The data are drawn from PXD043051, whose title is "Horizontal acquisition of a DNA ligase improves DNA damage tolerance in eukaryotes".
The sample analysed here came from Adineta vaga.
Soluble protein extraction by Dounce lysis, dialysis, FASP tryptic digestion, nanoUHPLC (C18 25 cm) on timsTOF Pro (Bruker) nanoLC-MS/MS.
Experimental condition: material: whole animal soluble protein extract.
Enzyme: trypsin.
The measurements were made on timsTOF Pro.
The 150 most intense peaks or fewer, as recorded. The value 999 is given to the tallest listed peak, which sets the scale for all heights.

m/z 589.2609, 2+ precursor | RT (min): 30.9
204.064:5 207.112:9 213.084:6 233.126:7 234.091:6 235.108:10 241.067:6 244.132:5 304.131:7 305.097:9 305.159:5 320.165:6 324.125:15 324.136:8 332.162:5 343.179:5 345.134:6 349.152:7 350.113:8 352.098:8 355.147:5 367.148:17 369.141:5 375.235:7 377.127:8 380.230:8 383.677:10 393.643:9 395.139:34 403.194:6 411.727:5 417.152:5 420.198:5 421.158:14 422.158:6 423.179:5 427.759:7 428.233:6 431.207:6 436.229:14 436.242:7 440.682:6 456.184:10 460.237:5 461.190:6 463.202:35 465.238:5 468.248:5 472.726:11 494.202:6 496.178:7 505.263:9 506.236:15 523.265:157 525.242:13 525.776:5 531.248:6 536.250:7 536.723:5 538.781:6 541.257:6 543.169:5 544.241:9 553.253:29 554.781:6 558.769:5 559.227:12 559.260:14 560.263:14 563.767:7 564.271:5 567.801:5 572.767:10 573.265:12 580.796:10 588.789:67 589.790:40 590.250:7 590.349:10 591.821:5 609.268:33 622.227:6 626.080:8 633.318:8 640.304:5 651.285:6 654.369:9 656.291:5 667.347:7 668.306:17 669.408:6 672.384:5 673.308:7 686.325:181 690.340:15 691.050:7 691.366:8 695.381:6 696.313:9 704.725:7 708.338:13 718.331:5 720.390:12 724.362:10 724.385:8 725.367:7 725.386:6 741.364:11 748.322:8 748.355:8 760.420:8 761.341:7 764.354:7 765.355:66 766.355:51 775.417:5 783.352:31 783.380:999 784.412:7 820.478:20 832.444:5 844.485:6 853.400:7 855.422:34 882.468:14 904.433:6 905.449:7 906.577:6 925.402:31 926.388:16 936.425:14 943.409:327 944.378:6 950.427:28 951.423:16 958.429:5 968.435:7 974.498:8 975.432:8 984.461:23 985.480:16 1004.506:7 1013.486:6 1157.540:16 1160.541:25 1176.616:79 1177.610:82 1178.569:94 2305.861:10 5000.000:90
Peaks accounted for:
y3 +NFR: 436.229
y4 +S: 523.265
y5 +Y: 686.325
y6 +P: 783.380
y7 +C(cam): 943.409
b2 +AY: 235.108
b3 +C(cam): 395.139
y2-17: 305.159
y4-17: 506.236
y6-17^2: 383.677
y7-18: 925.402
y7-17: 926.388
y7-18^2: 463.202
b3-18: 377.127
a2: 207.112
SNF internal: 349.152
PYSNF internal: 609.268
Peptide: AYC(cam)PYSNFR [0.99]
Chemical formula: C53H72N14O15S
Bond coverage: 5 of 8
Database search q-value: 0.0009
Neutral mass: 1176.507 Da
Order not fixed by the main ion series: A1-Y2, N7-R9